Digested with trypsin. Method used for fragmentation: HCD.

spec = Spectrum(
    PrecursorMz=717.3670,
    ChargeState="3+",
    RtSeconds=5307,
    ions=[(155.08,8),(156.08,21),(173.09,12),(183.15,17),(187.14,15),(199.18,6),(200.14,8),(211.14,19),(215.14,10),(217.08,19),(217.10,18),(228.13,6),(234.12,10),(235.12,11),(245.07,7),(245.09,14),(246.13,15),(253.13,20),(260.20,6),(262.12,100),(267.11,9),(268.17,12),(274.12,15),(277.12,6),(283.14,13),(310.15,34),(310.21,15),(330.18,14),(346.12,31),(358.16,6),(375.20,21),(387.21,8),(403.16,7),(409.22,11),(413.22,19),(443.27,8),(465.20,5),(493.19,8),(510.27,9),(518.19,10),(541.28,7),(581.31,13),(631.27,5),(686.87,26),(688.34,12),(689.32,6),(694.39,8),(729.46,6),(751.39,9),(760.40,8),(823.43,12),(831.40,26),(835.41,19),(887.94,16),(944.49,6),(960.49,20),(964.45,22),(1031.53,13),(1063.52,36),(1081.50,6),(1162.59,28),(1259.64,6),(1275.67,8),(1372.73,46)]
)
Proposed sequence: ATITDEFPIVVEFFQHEK [0.99]
PTMs: none | Formula: C101H148N22O30 | Theoretical neutral mass: 2149.0732 Da | Bond coverage: 11 of 17 | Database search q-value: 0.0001 | Neutral mass: 2149.079 Da
Assigned peaks: 1372.73 -> y11; 1063.52 -> y8; 346.12 -> internal TDE; 1162.59 -> y9; 686.87 -> y11++; 964.45 -> y7; 835.41 -> y6; 413.22 -> y3; 310.21 -> internal PIV; 268.17 -> b3-H2O; 688.34 -> y5; 173.09 -> b2; 1275.67 -> y10; 493.19 -> internal TDEF; 760.40 -> y12++; 155.08 -> b2-H2O; 541.28 -> y4